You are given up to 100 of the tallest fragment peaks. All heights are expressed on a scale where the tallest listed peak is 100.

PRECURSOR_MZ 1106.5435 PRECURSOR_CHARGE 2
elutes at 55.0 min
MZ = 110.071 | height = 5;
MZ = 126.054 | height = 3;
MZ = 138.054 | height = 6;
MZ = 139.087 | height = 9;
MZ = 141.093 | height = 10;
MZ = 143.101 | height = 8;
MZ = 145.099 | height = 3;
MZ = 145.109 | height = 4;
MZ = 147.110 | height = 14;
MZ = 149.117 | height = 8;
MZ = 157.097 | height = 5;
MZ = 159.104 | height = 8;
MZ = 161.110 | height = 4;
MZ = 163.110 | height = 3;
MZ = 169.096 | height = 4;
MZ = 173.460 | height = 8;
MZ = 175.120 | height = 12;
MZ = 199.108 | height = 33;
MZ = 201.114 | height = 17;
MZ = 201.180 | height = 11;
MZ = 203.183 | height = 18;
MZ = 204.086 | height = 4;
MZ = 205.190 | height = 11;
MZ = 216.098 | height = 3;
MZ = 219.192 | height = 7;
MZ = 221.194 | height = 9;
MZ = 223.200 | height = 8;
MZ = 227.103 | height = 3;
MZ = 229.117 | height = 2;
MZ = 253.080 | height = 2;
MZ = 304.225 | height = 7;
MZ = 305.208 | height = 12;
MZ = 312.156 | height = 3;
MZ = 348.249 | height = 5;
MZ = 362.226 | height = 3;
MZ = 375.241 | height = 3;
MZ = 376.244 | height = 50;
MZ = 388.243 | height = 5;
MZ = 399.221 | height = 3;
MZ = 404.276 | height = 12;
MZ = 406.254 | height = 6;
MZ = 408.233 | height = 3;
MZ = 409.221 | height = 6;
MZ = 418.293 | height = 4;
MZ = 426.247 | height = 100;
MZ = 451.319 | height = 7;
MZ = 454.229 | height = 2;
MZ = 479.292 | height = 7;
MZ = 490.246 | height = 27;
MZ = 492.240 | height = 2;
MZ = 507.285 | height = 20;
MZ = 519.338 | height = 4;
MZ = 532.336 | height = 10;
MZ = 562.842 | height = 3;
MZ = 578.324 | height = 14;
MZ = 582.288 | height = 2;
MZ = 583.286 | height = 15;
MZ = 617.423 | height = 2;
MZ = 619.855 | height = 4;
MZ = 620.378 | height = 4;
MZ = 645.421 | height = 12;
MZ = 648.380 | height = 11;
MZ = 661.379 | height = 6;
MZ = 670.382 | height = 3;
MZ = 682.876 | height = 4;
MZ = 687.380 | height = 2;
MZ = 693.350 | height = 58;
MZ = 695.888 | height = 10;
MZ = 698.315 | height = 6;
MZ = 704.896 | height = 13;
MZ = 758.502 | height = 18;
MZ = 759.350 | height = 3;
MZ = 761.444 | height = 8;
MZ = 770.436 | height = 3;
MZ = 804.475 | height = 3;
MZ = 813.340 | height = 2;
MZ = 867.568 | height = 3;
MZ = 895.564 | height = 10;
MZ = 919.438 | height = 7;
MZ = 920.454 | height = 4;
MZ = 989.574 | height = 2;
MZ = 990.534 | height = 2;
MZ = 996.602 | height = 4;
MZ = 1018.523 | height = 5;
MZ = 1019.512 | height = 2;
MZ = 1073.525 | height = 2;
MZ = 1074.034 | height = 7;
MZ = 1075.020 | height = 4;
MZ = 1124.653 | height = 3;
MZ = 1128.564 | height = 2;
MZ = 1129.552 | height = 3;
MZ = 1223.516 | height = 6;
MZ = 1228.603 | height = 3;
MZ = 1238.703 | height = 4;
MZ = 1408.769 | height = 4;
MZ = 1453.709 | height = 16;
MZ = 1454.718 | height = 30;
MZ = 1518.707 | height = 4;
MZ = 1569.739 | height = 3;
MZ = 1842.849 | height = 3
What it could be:
  [iTRAQ8plex]-TLEILDC[Carbamidomethyl]HIDDSGTYR 70%
Precursor neutral mass: 2211.072 Da
What each peak is: 175.120 = y1+; 583.286 = y5+; 698.315 = y6+; 813.340 = y7+; 1223.516 = y10+; 406.254 = b1+; 519.338 = b2+; 648.380 = b3+; 989.574 = b6+; 110.071 = H immonium

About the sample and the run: Source organism: Sus scrofa domesticus. Recorded for this sample: run type: fraction series; strain: Duroc x Landrace x Large White crossbred; material: longissimus dorsi skeletal muscle; multiplexed diets: control (1.31% lysine), lysine deficiency (0.83% lysine), lysine rescue, pooled reference; fraction: 10. For digestion, trypsin was used. Recorded with HCD fragmentation (instrument: Orbitrap Fusion).